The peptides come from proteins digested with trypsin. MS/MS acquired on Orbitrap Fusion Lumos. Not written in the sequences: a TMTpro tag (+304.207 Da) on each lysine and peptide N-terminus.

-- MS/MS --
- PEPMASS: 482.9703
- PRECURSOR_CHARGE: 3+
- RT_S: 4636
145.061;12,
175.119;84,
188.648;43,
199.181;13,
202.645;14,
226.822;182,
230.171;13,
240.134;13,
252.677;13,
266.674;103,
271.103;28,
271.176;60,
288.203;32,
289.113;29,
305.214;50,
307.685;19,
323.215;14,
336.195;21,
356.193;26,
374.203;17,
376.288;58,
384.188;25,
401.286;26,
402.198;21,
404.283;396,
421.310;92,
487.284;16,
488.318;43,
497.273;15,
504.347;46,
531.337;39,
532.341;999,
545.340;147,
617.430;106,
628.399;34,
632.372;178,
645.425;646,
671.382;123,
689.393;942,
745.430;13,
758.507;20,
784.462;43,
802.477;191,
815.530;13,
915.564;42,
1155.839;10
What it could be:
#1 VQLLGSGSILR 99%
Formula: C58[13C]7H116N16[15N]2O18
Mass error: +0.0 ppm
Matched intensity: 86%
Bonds covered: 10 of 10
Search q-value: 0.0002
Measured neutral mass: 1445.889 Da
Order taken from the database: none
Fragment matches:
| m/z | ion |
|---|---|
| 145.061 | GS internal |
| 175.119 | y1 |
| 271.176 | y2-NH3 |
| 288.203 | y2 |
| 289.113 | GSGS internal |
| 305.214 | cleaved tag |
| 307.685 | y6-H2O++ |
| 336.195 | y7-H2O++ |
| 376.288 | a1 |
| 401.286 | y3 |
| 404.283 | b1 |
| 488.318 | y4 |
| 504.347 | a2 |
| 532.341 | b2 |
| 545.340 | y5 |
| 617.430 | a3 |
| 628.399 | b3-NH3 |
| 632.372 | y6 |
| 645.425 | b3 |
| 671.382 | y7-H2O |
| 689.393 | y7 |
| 758.507 | b4 |
| 784.462 | y8-H2O |
| 802.477 | y8 |
| 815.530 | b5 |
| 915.564 | y9 |